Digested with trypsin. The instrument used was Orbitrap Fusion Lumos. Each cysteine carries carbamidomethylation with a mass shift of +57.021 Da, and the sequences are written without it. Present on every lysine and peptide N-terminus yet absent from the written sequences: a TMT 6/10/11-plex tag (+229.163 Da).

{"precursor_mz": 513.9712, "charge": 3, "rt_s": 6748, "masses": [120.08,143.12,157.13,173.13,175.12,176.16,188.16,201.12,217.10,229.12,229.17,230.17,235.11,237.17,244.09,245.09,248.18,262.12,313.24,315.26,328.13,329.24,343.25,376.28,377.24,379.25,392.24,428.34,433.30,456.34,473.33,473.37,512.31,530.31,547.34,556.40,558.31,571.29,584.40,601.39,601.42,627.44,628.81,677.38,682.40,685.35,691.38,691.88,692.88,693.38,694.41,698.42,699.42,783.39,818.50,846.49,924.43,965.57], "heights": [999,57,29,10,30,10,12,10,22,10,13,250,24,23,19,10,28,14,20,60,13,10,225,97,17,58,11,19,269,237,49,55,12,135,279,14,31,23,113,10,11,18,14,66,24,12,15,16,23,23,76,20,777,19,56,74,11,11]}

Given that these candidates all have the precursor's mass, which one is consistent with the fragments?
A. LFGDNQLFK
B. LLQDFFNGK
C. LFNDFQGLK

B fits best.

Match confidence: confident
Fragment assignments: 120.08 immonium F; 230.17 tag ion; 244.09 internal QD; 262.12 internal FN; 315.26 a(1); 343.25 b(1); 376.28 y(1); 428.34 a(2); 433.30 y(2); 456.34 b(2); 530.31 y(3)-NH3; 547.34 y(3); 556.40 a(3); 584.40 b(3); 677.38 y(4)-NH3; 682.40 b(4)-NH3; 694.41 y(4); 699.42 b(4); 818.50 a(5); 846.49 b(5)